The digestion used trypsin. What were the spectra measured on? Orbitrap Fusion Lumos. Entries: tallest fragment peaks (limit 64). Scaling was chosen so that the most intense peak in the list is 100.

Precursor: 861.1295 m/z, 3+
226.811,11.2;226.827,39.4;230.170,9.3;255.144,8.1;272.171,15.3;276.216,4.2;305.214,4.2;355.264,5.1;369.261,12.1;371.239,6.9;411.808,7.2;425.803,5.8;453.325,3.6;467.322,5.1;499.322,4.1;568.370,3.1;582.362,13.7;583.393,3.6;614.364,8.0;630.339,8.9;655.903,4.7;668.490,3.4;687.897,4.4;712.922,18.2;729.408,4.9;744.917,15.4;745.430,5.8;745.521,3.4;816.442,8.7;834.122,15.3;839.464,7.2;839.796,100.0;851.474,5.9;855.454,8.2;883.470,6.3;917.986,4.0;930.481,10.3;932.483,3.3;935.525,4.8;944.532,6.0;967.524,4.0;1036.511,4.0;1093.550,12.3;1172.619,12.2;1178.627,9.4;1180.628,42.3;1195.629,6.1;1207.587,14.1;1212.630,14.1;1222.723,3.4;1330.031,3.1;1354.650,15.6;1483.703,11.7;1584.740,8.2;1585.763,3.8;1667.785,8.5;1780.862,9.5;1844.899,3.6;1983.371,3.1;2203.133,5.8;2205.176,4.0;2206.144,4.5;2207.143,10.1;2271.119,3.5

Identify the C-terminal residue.
Arginine, R.

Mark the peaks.
y2-NH3 255.144, y2 272.171, cleaved tag 305.214, b1(2+) 369.261, y3 371.239, b2(2+) 425.803, b3(2+) 499.322, b5(2+) 614.364, y5 630.339, b6(2+) 687.897, y6 729.408, b7(2+) 744.917, y7 816.442, parent-CH4SO(3+) 839.796, parent-NH3(3+) 855.454, b9(2+) 883.470, b10-H2O(2+) 917.986, y8 930.481, b11-H2O(2+) 967.524, y9 1093.550, b15-NH3(2+) 1195.629, y10 1207.587, y11 1354.650, y12 1483.703, y13 1584.740, y14-CH4SO 1667.785, y15-CH4SO 1780.862

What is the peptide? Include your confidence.
  (tmtpro)-K(tmtpro)LM(ox)TEFNYNSVMQVPR, confident

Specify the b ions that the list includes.
b1, b2, b3, b5, b6, b7 and b9.